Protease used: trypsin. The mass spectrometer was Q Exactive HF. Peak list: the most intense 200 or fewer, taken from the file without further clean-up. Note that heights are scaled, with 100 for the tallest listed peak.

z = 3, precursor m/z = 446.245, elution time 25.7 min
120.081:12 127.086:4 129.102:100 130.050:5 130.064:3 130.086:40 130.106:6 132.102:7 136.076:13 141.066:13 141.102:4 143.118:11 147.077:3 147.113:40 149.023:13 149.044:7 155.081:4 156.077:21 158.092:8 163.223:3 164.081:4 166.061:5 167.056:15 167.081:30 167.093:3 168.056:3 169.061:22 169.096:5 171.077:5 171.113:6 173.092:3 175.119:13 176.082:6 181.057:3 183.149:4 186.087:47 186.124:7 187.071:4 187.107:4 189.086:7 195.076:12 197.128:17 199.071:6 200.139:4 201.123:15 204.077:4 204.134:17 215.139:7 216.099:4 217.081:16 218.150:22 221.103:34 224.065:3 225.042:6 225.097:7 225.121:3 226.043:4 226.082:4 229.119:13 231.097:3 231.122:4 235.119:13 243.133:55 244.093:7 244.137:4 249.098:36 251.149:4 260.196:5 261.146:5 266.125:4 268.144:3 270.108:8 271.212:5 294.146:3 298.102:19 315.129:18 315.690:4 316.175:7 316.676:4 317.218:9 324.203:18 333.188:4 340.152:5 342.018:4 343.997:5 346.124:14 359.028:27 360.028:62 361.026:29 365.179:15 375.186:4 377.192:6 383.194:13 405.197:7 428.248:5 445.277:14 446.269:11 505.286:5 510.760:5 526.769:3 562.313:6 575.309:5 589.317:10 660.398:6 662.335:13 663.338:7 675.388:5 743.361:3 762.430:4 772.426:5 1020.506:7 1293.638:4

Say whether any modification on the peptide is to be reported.
Yes; cyclisation to pyroglutamate on the N-terminus.

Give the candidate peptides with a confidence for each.
(pyro)-QHKKGISEEVAK
Probability: 99%
Alternative assignments: none found

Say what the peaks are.
y1-H2O = 129.102 | y1 = 147.113 | y1-NH3 = 130.086 | b2 = 249.098 | a2 = 221.103 | y2 = 218.150 | y2-NH3 = 201.123 | internal SEE = 346.124 | y6 = 662.335 | y3 = 317.218 | b9 = 1020.506 | y6 isotope = 663.338 | b3 = 377.192 | b5 = 562.313 | y5 = 575.309 | b4 = 505.286 | y4-H2O = 428.248 | b6 = 675.388 | b9++ = 510.760 | y2-H2O = 200.139 | b7 = 762.430

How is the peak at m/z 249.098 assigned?
At m/z 249.098: b2, corresponding to the first 2 residues (QH), charge 1+.